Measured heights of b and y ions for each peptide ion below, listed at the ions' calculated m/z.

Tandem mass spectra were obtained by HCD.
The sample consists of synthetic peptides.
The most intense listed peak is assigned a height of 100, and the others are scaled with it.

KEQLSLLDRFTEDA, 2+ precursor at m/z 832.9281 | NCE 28
205.082	6	y2
258.145	15	b2
334.124	4	y3
386.203	17	b3
435.172	4	y4
499.287	23	b4
542.311	5	b9++
582.241	3	y5
586.320	9	b5
615.846	7	b10++
666.370	17	b11++
699.404	14	b6
704.359	2	y12++
730.891	47	b12++
738.342	32	y6
768.881	2	y13++
788.404	100	b13++
812.488	11	b7
853.369	28	y7
927.515	13	b8
966.453	34	y8
1079.537	23	y9
1083.616	4	b9
1166.569	57	y10
1230.684	3	b10
1279.653	22	y11
1331.732	1	b11
1407.711	10	y12
1536.754	2	y13

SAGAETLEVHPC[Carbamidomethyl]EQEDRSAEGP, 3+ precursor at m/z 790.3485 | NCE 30
116.071	10	y1
159.076	50	b2
173.092	17	y2
216.098	74	b3
287.135	21	b4
302.135	4	y3
366.170	8	y7++
416.178	6	b5
517.225	4	b6
616.305	17	y6
687.783	21	y12++
731.332	10	y7
756.313	29	y13++
759.352	3	b8
805.847	13	y14++
860.374	6	y8
870.368	19	y15++
926.910	25	y16++
955.421	3	b17++
977.434	43	y17++
988.433	7	y9
995.479	2	b10
1034.455	6	b19++
1041.955	28	y18++
1077.474	9	y19++
1105.985	29	y20++
1117.476	7	y10
1141.503	2	y21++
1277.506	12	y11
1374.559	100	y12
1511.618	17	y13
1610.686	3	y14
1739.729	2	y15

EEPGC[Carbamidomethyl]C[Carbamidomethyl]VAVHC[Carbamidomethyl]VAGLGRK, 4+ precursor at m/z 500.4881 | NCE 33
147.113	41	y1
237.163	4	y4++
259.092	25	b2
265.674	4	y5++
301.193	7	y6++
333.184	17	y9+++
360.235	41	y3
389.885	4	y11+++
430.742	12	y8++
473.319	14	y4
499.272	88	y9++
529.595	13	y14+++
530.341	62	y5
548.806	31	y10++
580.953	100	y16+++
584.324	59	y11++
601.378	69	y6
633.859	25	y12++
700.446	42	y7
713.874	40	y13++
793.889	19	y14++
822.400	36	y15++
860.477	59	y8
997.536	23	y9

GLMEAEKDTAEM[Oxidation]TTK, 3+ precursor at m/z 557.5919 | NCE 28
147.113	3	y1
171.113	19	b2
248.160	2	y2
302.153	5	b3
313.147	1	y5++
348.665	1	y6++
349.208	2	y3
399.189	1	y7++
431.196	2	b4
437.702	1	b8++
488.226	1	b9++
496.244	5	y4
502.233	1	b5
520.750	7	y9++
585.271	9	y10++
620.790	47	y11++
625.286	10	y5
631.276	1	b6
685.311	63	y12++
696.323	8	y6
750.831	100	y13++
797.371	4	y7
874.398	3	b8
912.398	9	y8
975.445	2	b9
1040.493	3	y9
1169.535	1	y10
1240.573	1	y11

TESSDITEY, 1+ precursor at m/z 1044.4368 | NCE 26
182.081	1	y1
231.098	36	b2
311.124	5	y2
318.130	12	b3
405.162	3	b4
412.171	17	y3
520.189	100	b5
525.255	8	y4
633.273	77	b6
640.282	2	y5
727.314	3	y6
734.320	34	b7
814.346	6	y7
863.363	29	b8
943.389	1	y8

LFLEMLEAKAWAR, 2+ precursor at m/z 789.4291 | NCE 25
175.119	23	y1
246.156	11	y2
261.160	63	b2
374.244	13	b3
432.235	12	y3
503.272	63	y4
503.286	63	b4
538.289	8	y9++
602.811	33	y10++
631.367	28	y5
659.353	100	y11++
702.405	54	y6
732.887	43	y12++
747.411	25	b6
831.447	57	y7
876.454	14	b7
944.531	64	y8
947.491	9	b8
1075.572	58	y9
1075.586	58	b9
1146.623	9	b10
1204.614	42	y10
1317.698	11	y11